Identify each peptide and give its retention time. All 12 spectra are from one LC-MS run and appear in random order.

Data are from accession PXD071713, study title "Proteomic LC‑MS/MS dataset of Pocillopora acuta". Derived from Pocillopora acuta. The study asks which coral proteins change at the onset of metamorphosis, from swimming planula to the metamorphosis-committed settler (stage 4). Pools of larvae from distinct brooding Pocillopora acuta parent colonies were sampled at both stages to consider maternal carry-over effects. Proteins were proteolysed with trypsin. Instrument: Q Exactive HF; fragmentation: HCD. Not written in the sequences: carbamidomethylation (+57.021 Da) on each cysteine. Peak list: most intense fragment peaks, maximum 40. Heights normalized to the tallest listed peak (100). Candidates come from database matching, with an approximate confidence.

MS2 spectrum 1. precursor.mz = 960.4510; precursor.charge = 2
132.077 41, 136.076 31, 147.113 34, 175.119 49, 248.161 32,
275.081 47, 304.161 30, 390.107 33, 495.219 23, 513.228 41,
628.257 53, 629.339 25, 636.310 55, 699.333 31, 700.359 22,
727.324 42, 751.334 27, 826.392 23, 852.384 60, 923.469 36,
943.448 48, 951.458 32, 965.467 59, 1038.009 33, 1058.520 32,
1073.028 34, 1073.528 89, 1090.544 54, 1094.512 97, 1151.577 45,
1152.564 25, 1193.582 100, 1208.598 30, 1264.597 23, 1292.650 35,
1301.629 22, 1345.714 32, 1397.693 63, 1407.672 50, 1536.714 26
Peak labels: 175.119 -> y(1) +R | 304.161 -> y(2) +E | 636.310 -> y(5) +ANF | 751.334 -> y(6) +D | 852.384 -> y(7) +T | 965.467 -> y(8) +L | 1094.512 -> y(9) +E | 1193.582 -> y(10) +V | 1292.650 -> y(11) +V | 1407.672 -> y(12) +D | 1536.714 -> y(13) +E | 513.228 -> b(5) | 628.257 -> b(6) +D | 727.324 -> b(7) +V | 826.392 -> b(8) +V | 495.219 -> b(5)-H2O | 699.333 -> a(7)
Top hit: [Gln->pyro-Glu]-QGSKEDVVELTDANFER
Estimated probability: 0.99
Recorded at 31.7 min

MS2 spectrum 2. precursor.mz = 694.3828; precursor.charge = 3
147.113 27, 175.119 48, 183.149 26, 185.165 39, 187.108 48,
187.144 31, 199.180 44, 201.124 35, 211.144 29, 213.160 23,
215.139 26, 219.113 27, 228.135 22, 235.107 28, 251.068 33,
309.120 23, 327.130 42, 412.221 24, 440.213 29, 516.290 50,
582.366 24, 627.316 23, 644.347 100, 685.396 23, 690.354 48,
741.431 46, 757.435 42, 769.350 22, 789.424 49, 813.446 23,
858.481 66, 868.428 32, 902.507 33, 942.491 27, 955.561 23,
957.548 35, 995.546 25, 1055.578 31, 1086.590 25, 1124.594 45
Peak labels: 175.119 -> y(1) +R | 516.290 -> y(4) +NLN | 644.347 -> y(5) +Q | 757.435 -> y(6) +I | 858.481 -> y(7) +T | 957.548 -> y(8) +V | 1086.590 -> y(9) +E | 327.130 -> b(3) +[Gln->pyro-Glu]-QTN | 440.213 -> b(4) +L | 995.546 -> b(9) | 1124.594 -> b(10) +E | 627.316 -> y(5)-NH3 | 309.120 -> b(3)-H2O | 412.221 -> a(4)
Top hit: [Gln->pyro-Glu]-QTNLSLNKLEVTIQNLNR
Estimated probability: 0.99
Recorded at 44.0 min

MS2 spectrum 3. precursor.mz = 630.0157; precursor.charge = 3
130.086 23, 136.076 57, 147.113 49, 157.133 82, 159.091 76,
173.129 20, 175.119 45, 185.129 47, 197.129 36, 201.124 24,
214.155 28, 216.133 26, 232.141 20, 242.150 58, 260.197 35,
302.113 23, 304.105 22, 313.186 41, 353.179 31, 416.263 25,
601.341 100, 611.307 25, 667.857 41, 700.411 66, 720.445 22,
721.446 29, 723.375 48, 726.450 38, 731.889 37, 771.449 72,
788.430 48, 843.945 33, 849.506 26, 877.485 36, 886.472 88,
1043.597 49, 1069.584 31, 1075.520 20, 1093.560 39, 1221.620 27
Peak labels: 147.113 -> y(1) +K | 260.197 -> y(2) +I | 877.485 -> y(7) | 1093.560 -> y(9) +TD | 1221.620 -> y(10) +Q | 611.307 -> y(10)++ | 667.857 -> y(11)++ +I | 731.889 -> y(12)++ +Q | 788.430 -> y(13)++ +I | 185.129 -> b(2) +AL | 313.186 -> b(3) +Q | 130.086 -> y(1)-NH3 | 723.375 -> y(12)-NH3++ | 843.945 -> y(14)-NH3++ | 157.133 -> a(2)
Top hit: ALQIQIQTDGFRQEIK
Estimated probability: 0.99
Recorded at 32.0 min

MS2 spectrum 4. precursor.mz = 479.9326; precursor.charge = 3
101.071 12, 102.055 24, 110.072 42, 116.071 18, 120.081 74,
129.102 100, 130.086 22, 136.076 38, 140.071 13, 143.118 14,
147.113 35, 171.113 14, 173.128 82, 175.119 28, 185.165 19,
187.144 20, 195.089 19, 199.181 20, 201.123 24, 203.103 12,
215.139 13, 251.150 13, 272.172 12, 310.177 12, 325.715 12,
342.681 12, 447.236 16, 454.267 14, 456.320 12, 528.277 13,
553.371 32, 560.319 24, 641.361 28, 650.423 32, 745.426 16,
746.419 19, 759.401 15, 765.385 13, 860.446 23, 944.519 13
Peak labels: 147.113 -> y(1) +K | 310.177 -> y(2) +Y | 447.236 -> y(3) +H | 560.319 -> y(4) +L | 944.519 -> y(8) | 201.123 -> b(2) +SL | 765.385 -> b(8) | 129.102 -> y(1)-H2O | 130.086 -> y(1)-NH3 | 173.128 -> a(2) | 102.055 -> imm E | 110.072 -> imm H | 136.076 -> imm Y
Top hit: SLGHVAEAILHYK
Estimated probability: 0.99
Recorded at 30.5 min

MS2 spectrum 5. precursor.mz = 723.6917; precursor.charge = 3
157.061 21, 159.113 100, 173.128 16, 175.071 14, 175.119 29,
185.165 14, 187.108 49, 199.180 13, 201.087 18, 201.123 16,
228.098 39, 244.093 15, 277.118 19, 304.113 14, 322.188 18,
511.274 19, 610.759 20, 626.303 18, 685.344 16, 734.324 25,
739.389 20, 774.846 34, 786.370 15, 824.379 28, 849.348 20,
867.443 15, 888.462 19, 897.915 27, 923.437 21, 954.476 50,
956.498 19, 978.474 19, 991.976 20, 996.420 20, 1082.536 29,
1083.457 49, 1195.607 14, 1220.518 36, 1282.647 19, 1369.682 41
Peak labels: 175.119 -> y(1) +R | 511.274 -> y(4) +QAH | 626.303 -> y(5) +D | 739.389 -> y(6) +L | 867.443 -> y(7) +Q | 954.476 -> y(8) +S | 1082.536 -> y(9) +Q | 1195.607 -> y(10) +L | 1282.647 -> y(11) +S | 1369.682 -> y(12) +S | 685.344 -> y(12)++ | 991.976 -> y(18)++ | 187.108 -> b(2) +SV | 159.113 -> a(2) | 173.128 -> internal-IS-CO | 201.123 -> internal-IS | 244.093 -> internal-NE
Top hit: SVADANEISSLQSQLDQAHR
Estimated probability: 0.99
Probably co-isolated: SSAEFVSLQHSFDAACQER (3+, m/z 723.66): 175.071 -> b(2) | 734.324 -> y(6) | 849.348 -> y(7) | 996.420 -> y(8) | 1083.457 -> y(9) | 1220.518 -> y(10)
Recorded at 30.8 min

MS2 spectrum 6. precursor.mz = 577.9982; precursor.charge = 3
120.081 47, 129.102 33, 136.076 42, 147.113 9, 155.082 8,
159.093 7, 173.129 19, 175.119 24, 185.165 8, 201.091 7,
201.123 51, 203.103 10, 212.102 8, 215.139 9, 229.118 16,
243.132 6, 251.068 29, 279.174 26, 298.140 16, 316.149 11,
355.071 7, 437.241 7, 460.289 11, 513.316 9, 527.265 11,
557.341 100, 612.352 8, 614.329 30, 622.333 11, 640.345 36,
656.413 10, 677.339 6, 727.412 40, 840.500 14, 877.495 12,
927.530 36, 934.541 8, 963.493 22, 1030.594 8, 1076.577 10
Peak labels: 175.119 -> y(1) +R | 460.289 -> y(4) +ATL | 557.341 -> y(5) +P | 279.174 -> y(5)++ | 656.413 -> y(6) +V | 527.265 -> b(4) | 640.345 -> b(5) +L | 963.493 -> b(8) +PPE | 1076.577 -> b(9) +I | 622.333 -> b(5)-H2O | 612.352 -> a(5) | 437.241 -> internal-LPPE | 120.081 -> imm F
Top hit: EFLHLPPEIVPATLR
Estimated probability: 0.99
Probably co-isolated: DLSIIYLYR (2+, m/z 578.32): 229.118 -> b(2) | 316.149 -> b(3) | 614.329 -> y(4) | 727.412 -> y(5) | 840.500 -> y(6) | 927.530 -> y(7)
Recorded at 42.6 min

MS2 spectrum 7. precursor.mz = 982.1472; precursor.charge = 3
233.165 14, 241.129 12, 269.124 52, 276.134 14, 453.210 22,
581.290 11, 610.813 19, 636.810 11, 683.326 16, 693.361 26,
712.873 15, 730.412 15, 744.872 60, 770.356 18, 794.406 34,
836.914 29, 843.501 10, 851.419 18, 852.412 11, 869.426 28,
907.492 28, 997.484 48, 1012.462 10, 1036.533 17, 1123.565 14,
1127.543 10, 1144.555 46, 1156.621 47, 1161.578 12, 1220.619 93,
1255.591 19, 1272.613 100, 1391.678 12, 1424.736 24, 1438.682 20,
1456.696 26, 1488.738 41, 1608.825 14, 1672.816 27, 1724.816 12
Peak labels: 693.361 -> y(7) | 794.406 -> y(8) +T | 907.492 -> y(9) +L | 1036.533 -> y(10) +E | 1123.565 -> y(11) +S | 1220.619 -> y(12) +P | 610.813 -> y(12)++ | 1391.678 -> y(14) +GN | 1488.738 -> y(15) +P | 744.872 -> y(15)++ | 1672.816 -> y(17) +PS | 836.914 -> y(17)++ | 683.326 -> b(6) | 770.356 -> b(7) +S | 869.426 -> b(8) +V | 997.484 -> b(9) +Q | 1144.555 -> b(10) +F | 1272.613 -> b(11) +Q | 636.810 -> b(11)++ | 1456.696 -> b(13) +PS | 1724.816 -> b(16) +PGN | 730.412 -> y(8)-CH4SO | 1156.621 -> y(12)-CH4SO | 1424.736 -> y(15)-CH4SO | 712.873 -> y(15)-CH4SO++ | 1608.825 -> y(17)-CH4SO | 851.419 -> b(8)-H2O | 1255.591 -> b(11)-NH3 | 1438.682 -> b(13)-H2O | 233.165 -> a(2) | 269.124 -> internal-PGN | 276.134 -> internal-QF | 453.210 -> internal-PSPGN
Top hit: FLNNGHSVQFQPSPGNPSELTGGM[Oxidation]LTAK
Estimated probability: 0.99
Recorded at 31.0 min

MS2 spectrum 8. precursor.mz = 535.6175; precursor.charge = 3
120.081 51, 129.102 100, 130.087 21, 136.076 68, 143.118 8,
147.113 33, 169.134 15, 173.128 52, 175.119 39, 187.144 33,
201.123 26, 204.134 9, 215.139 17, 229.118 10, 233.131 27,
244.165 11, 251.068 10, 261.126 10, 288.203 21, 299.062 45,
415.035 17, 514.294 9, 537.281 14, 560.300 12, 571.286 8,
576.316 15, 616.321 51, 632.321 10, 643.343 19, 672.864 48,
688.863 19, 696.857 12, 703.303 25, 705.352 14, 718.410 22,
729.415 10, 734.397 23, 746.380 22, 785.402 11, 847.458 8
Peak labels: 175.119 -> y(1) +R | 288.203 -> y(2) +I | 514.294 -> y(4) +PE | 616.321 -> y(10)++ | 672.864 -> y(11)++ +I | 729.415 -> y(12)++ +L | 261.126 -> b(2) +M[Oxidation]L | 233.131 -> a(2) | 120.081 -> imm F | 136.076 -> imm Y
Top hit: M[Oxidation]LIGGFYHRPEIR
Estimated probability: 0.99
Recorded at 26.1 min

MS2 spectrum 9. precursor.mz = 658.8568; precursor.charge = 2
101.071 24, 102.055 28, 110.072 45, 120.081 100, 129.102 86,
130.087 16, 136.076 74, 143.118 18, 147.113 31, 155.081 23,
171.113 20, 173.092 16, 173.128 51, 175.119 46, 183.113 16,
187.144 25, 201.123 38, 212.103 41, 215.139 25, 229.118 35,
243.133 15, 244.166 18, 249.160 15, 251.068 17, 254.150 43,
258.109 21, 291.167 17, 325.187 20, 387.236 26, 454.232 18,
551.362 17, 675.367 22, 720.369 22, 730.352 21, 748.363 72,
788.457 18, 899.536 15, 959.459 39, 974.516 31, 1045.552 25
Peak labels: 147.113 -> y(1) +K | 291.167 -> y(3) +SG | 675.367 -> y(7) | 788.457 -> y(8) +I | 974.516 -> y(10) +GE | 1045.552 -> y(11) +A | 173.092 -> b(2) +AT | 129.102 -> y(1)-H2O | 130.087 -> y(1)-NH3 | 155.081 -> b(2)-H2O | 254.150 -> b(3)-H2O | 325.187 -> b(4)-H2O | 244.166 -> a(3) | 258.109 -> internal-AGE | 102.055 -> imm E
Top hit: ATVAGEIGDVISGK
Estimated probability: 0.99
Recorded at 34.6 min

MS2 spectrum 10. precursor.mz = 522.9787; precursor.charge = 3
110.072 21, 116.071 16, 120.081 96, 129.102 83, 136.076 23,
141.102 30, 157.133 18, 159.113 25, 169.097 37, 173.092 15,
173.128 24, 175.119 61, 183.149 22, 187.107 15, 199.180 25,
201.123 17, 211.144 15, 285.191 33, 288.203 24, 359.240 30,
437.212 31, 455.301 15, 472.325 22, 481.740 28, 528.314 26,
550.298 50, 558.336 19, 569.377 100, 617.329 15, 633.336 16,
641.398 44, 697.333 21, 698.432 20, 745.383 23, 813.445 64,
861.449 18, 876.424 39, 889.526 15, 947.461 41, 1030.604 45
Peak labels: 175.119 -> y(1) +R | 359.240 -> y(3) +IA | 472.325 -> y(4) +I | 569.377 -> y(5) +P | 285.191 -> y(5)++ | 813.445 -> y(7) +DE | 187.107 -> b(2) +SV | 528.314 -> b(5) +KVN | 641.398 -> b(6) +I | 455.301 -> y(4)-NH3 | 169.097 -> b(2)-H2O | 159.113 -> a(2)
Top hit: SVKVNILDEPIIAR
Estimated probability: 0.99
Recorded at 33.9 min

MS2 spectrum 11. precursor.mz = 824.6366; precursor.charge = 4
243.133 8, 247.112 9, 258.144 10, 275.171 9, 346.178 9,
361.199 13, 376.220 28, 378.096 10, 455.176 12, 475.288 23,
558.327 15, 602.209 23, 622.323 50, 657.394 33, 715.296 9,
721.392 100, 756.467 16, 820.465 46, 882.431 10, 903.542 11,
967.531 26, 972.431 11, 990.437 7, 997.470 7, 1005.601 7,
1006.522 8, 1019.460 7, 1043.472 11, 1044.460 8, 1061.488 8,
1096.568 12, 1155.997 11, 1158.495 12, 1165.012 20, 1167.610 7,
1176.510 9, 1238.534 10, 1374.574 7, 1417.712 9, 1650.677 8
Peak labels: 275.171 -> y(2) +QK | 376.220 -> y(3) +T | 475.288 -> y(4) +V | 622.323 -> y(5) +M[Oxidation] | 721.392 -> y(6) +V | 361.199 -> y(6)++ | 820.465 -> y(7) +V | 967.531 -> y(8) +F | 1096.568 -> y(9) +E | 1167.610 -> y(10) +A | 1417.712 -> y(12) +SY | 243.133 -> b(2) +EI | 990.437 -> b(8) | 1061.488 -> b(9) +A | 1176.510 -> b(10) +D | 1165.012 -> b(21)++ | 1238.534 -> b(22)++ +F | 258.144 -> y(2)-NH3 | 558.327 -> y(5)-CH4SO | 657.394 -> y(6)-CH4SO | 756.467 -> y(7)-CH4SO | 455.176 -> b(4)-H2O | 602.209 -> b(5)-H2O | 715.296 -> b(6)-H2O | 972.431 -> b(8)-H2O | 1043.472 -> b(9)-H2O | 1044.460 -> b(9)-NH3 | 1158.495 -> b(10)-H2O | 1374.574 -> b(12)-H2O | 1155.997 -> b(21)-H2O++ | 247.112 -> internal-VM[Oxidation] | 346.178 -> internal-VVM[Oxidation] | 378.096 -> internal-DDM[Oxidation]
Top hit: EIDDM[Oxidation]IKEADTDSDGKVSYAEFVVM[Oxidation]VTQK
Estimated probability: 0.99
Recorded at 35.8 min

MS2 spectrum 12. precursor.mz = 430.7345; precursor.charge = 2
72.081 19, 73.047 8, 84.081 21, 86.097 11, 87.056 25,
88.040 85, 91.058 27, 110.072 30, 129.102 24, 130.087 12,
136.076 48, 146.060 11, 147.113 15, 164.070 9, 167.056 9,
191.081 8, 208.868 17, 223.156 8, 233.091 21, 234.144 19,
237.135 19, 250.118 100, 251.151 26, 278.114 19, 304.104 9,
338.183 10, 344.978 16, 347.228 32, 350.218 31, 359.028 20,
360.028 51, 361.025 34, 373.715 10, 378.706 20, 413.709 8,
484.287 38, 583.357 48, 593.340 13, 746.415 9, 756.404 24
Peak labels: 147.113 -> y(1) +K | 234.144 -> y(2) +S | 347.228 -> y(3) +L | 484.287 -> y(4) +H | 583.357 -> y(5) +V | 746.415 -> y(6) +Y | 373.715 -> y(6)++ | 278.114 -> b(2) +NY | 129.102 -> y(1)-H2O | 130.087 -> y(1)-NH3 | 87.056 -> a(1) | 250.118 -> a(2) | 223.156 -> internal-HL-CO | 237.135 -> internal-VH | 251.151 -> internal-HL | 338.183 -> internal-HLS | 350.218 -> internal-VHL | 72.081 -> imm V | 84.081 -> imm K-NH3 | 86.097 -> imm L/I | 110.072 -> imm H | 136.076 -> imm Y
Top hit: NYVHLSK
Estimated probability: 0.99
Recorded at 14.8 min